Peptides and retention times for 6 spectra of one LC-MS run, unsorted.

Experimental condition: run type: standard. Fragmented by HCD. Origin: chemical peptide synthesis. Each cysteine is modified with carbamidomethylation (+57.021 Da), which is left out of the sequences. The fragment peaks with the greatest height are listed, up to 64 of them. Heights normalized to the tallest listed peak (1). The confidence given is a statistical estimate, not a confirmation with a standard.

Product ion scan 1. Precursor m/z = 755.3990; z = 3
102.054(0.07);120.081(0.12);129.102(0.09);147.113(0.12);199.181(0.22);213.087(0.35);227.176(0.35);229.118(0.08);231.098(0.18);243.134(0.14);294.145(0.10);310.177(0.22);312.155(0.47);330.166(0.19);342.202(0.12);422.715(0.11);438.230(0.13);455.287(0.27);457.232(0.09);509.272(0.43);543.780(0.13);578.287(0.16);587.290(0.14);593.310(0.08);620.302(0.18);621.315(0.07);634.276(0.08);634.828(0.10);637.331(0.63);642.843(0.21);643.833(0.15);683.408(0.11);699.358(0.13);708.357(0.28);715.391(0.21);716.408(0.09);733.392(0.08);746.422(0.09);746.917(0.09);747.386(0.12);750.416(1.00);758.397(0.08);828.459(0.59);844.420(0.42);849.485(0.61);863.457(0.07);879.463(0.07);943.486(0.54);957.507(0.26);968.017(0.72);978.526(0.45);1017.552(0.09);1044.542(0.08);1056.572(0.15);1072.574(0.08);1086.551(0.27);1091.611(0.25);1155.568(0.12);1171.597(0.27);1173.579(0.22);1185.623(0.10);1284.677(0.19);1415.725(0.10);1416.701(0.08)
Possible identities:
1. ETVPIKDNFELEVLQAQYK	99%
Ions assigned:
- y6, 750.42
- y16++, 968.02
- y5, 637.33
- y7, 849.49
- b3-H2O, 312.16
- y8, 978.53
- y4, 509.27
- b2-H2O, 213.09
- b12++, 708.36
- internal LEVL, 455.29
- y9, 1091.61
- b10, 1173.58
- y2, 310.18
- b3, 330.17
- b2, 231.10
- y5-NH3, 620.30
- b10-H2O++, 578.29
- b11++, 643.83
- b10++, 587.29
- internal EL, 243.13
- b12-H2O++, 699.36
- internal LEV, 342.20
- y1, 147.11
- b10-H2O, 1155.57
- F immonium, 120.08
- b11-H2O++, 634.83
- y1-H2O, 129.10
- y17++, 1017.55
- b9, 1044.54
- internal EV, 229.12
- y6-NH3, 733.39
- a1, 102.05
- b8-H2O, 879.46
Retention time: 44.2 min

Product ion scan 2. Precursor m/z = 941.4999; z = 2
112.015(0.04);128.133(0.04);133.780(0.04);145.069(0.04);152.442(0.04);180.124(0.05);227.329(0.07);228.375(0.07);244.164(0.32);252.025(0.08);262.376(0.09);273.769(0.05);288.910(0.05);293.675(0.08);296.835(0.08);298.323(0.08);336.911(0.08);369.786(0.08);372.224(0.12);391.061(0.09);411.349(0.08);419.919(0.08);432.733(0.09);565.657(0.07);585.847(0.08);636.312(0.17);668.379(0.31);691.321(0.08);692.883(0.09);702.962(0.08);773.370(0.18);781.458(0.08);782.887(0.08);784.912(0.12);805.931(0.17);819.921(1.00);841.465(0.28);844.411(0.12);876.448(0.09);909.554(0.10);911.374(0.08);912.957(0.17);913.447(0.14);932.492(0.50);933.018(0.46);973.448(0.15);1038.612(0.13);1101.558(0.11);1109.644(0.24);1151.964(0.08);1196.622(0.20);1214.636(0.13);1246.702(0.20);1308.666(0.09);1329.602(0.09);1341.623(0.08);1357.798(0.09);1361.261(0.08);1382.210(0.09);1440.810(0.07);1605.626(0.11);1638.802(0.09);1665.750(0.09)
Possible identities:
1. AELQGHHAEKLPAGAGAPK	99%
Ions assigned:
- b17++, 819.92
- prec-H2O++, 932.49
- y2, 244.16
- y8, 668.38
- y17++, 841.47
- y12, 1109.64
- y13, 1246.70
- b11-H2O, 1196.62
- b7, 773.37
- b6, 636.31
- b9, 973.45
- b11, 1214.64
- y11, 1038.61
- y4, 372.22
- y16++, 784.91
- b8, 844.41
- b10, 1101.56
- y10, 909.55
- b17, 1638.80
- y9, 781.46
Retention time: 16.6 min

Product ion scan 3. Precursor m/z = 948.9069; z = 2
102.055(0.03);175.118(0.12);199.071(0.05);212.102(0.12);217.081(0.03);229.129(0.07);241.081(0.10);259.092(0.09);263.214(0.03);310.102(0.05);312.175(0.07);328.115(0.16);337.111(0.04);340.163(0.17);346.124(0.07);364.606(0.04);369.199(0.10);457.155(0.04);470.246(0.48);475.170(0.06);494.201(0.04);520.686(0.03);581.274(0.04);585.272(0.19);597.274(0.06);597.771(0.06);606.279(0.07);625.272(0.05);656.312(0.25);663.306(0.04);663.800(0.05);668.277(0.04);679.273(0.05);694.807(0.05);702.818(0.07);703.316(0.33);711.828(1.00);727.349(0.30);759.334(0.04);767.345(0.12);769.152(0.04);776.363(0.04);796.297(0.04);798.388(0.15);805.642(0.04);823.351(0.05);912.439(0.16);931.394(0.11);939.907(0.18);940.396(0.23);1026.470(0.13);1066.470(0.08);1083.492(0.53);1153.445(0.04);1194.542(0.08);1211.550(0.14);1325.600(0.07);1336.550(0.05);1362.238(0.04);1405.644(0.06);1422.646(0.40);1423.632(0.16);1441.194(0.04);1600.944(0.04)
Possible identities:
1. ESEEPNQGNNAAADTGHR	99%
Ions assigned:
- y14++, 711.83
- y11, 1083.49
- y4, 470.25
- y14, 1422.65
- y14-NH3++, 703.32
- y7, 727.35
- y6, 656.31
- prec-NH3++, 940.40
- y5, 585.27
- prec-H2O++, 939.91
- internal PNQ, 340.16
- b3-H2O, 328.12
- y8, 798.39
- y12, 1211.55
- y10, 1026.47
- y1, 175.12
- internal PN, 212.10
- y15-H2O++, 767.35
- y3, 369.20
- internal EE-H2O, 241.08
- internal EE, 259.09
- y11-NH3, 1066.47
- y2, 312.18
- y13, 1325.60
- y12++, 606.28
- y14-H2O++, 702.82
- b3, 346.12
- b4, 475.17
- y12-NH3++, 597.77
- y12-H2O++, 597.27
- b2-H2O, 199.07
- internal PNQGNN, 625.27
- b11-NH3, 1153.45
- y13++, 663.31
- b4-H2O, 457.16
- b2, 217.08
- a1, 102.06
Retention time: 11.9 min

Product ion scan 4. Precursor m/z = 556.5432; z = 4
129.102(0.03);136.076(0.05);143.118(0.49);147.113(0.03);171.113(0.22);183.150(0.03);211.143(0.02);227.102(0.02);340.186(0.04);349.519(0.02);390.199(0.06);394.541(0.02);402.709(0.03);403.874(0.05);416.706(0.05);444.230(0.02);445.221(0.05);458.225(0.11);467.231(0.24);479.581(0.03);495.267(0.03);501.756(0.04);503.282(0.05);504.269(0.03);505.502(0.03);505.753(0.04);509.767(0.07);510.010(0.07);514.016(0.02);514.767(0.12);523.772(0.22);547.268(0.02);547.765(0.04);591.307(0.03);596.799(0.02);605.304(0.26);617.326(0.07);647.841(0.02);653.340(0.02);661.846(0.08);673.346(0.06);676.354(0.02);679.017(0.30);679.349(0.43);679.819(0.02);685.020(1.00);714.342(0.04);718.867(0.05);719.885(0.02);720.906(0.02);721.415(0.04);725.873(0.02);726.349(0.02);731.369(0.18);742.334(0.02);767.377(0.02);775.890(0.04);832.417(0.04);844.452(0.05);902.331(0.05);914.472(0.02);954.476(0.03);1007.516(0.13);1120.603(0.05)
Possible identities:
1. AVPETRPNHTIYINNLNEK	99%
Ions assigned:
- y17+++, 685.02
- a2, 143.12
- b2, 171.11
- y6, 731.37
- y8, 1007.52
- y5, 617.33
- y3, 390.20
- y7, 844.45
- Y immonium, 136.08
- y9, 1120.60
- y4, 503.28
- y6-NH3, 714.34
- b9++, 501.76
- y1, 147.11
- y1-H2O, 129.10
- internal PE, 227.10
- y17++++, 514.02
Retention time: 26.7 min

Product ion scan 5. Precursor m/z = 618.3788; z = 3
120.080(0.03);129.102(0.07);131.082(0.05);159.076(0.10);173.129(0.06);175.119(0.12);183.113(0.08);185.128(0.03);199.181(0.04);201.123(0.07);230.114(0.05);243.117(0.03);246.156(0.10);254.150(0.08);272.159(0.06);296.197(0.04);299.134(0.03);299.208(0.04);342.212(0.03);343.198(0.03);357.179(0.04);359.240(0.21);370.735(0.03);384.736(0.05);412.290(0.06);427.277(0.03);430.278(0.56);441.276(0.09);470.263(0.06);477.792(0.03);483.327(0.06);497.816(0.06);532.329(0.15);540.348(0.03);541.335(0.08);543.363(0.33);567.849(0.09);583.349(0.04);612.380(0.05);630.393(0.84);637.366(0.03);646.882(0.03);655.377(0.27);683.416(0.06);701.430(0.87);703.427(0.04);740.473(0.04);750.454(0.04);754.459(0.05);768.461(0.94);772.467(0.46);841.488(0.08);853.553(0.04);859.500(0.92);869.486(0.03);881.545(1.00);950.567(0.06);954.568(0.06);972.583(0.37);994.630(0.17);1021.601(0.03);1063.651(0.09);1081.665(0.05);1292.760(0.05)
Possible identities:
1. KAVLAGDLILSAASIALAR	99%
Ions assigned:
- b9, 881.55
- b8, 768.46
- y9, 859.50
- y7, 701.43
- y6, 630.39
- y4, 430.28
- y8, 772.47
- y10, 972.58
- y5, 543.36
- b7, 655.38
- y3, 359.24
- b10, 994.63
- b11-H2O++, 532.33
- y1, 175.12
- internal SA, 159.08
- y2, 246.16
- b11-H2O, 1063.65
- b9++, 441.28
- b12-H2O++, 567.85
- b2-NH3, 183.11
- internal LSA-H2O, 254.15
- y9-H2O, 841.49
- b11++, 541.34
- internal LS, 201.12
- b4, 412.29
- b10++, 497.82
- b5, 483.33
- y10-H2O, 954.57
- y7-H2O, 683.42
- internal LS-CO, 173.13
- internal LSA, 272.16
- internal SA-CO, 131.08
- y8-H2O, 754.46
- b8++, 384.74
- b11, 1081.67
- b14-H2O, 1292.76
- internal SAA, 230.11
- a9, 853.55
- b8-H2O, 750.45
- b3, 299.21
- internal LAGD, 357.18
- b15-H2O++, 703.43
- y3-NH3, 342.21
- y10-H2O++, 477.79
- b14-H2O++, 646.88
- internal LSAA, 343.20
- internal LA, 185.13
- b7-H2O, 637.37
- b6, 540.35
Retention time: 57.8 min

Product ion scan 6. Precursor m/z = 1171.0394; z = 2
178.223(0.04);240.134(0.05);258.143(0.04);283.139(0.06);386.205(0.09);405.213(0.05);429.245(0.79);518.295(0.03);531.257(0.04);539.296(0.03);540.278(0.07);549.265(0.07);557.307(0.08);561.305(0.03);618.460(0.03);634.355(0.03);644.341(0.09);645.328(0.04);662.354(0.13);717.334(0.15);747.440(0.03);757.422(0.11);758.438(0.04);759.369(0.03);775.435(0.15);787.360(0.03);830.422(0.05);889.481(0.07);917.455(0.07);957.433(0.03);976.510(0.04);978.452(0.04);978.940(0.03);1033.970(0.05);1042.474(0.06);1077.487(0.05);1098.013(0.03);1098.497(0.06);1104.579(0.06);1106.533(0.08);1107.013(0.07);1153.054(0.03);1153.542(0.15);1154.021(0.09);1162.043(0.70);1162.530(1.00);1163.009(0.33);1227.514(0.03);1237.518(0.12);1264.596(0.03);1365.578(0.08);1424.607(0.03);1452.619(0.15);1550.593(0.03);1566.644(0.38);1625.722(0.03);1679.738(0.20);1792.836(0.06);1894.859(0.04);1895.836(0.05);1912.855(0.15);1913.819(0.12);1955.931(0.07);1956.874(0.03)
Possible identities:
1. EKQYLINSQCCSLCQPGQK	99%
Ions assigned:
- prec-NH3++, 1162.53
- y4, 429.25
- prec-H2O++, 1162.04
- y13, 1566.64
- y14, 1679.74
- b6, 775.44
- b15, 1912.86
- y12, 1452.62
- y6, 717.33
- b5, 662.35
- y10, 1237.52
- b6-H2O, 757.42
- b3, 386.21
- b5-H2O, 644.34
- y18++, 1106.53
- y5, 557.31
- y11, 1365.58
- y8, 917.46
- b7, 889.48
- y5-NH3, 540.28
- b4, 549.27
- y17++, 1042.47
- y15, 1792.84
- b9, 1104.58
- internal QPG, 283.14
- y9, 1077.49
- internal QYL, 405.21
- b15-NH3, 1895.84
- b2-H2O, 240.13
- y7, 830.42
- b17++, 1033.97
- b8, 976.51
- b5-NH3, 645.33
- b2, 258.14
- y16++, 978.45
- b4-H2O, 531.26
- b15-H2O, 1894.86
- a5, 634.36
- y18-NH3++, 1098.01
- b11, 1424.61
- a6, 747.44
- b10, 1264.60
Retention time: 27.3 min